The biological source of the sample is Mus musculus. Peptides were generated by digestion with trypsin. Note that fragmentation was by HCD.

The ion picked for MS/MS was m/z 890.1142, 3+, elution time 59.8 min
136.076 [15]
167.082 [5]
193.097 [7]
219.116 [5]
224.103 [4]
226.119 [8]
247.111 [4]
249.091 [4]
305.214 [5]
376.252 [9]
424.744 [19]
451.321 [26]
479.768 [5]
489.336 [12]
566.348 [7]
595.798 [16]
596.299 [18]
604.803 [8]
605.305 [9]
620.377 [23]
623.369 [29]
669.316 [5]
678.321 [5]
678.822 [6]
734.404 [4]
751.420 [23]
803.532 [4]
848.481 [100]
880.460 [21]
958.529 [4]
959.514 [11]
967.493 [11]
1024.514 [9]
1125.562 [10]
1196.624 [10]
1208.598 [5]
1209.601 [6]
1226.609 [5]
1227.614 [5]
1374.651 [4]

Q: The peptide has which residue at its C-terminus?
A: K, lysine.

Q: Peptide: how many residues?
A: Peptide length = 19 residues.

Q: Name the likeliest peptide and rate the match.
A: (tmtpro)-ALMMESGTTM(ox)VGYQPQGDK(tmtpro)
Estimated confidence: near certain
Lower-ranked matches: none in contention

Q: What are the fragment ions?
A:
y1	451.32
y2	566.35
y3	623.37
y5	848.48
y5^2+	424.74
y8	1196.62
b1	376.25
b2	489.34
b3	620.38
b4	751.42
b5	880.46
b6	967.49
b7	1024.51
b8	1125.56
b9	1226.61
y4-NH3	734.40
y6-H2O	958.53
y6-NH3	959.51
y6-H2O^2+	479.77
b9-H2O	1208.60
int. M(ox)V-CO	219.12
int. QP	226.12
int. M(ox)V	247.11
int. TM(ox)	249.09
immonium Y	136.08
tag ion	305.21
b9-H2O M+1	1209.60
b9 M+1	1227.61

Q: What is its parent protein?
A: Glutamate decarboxylase 1 (Gad1, P48318), residues 543 to 561.

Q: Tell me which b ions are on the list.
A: b1, b2, b3, b4, b5, b6, b7, b8 and b9.

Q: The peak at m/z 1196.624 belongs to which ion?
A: The peak at m/z 1196.624 belongs to y8, i.e. the last 8 residues (GYQPQGDK), charge 1+.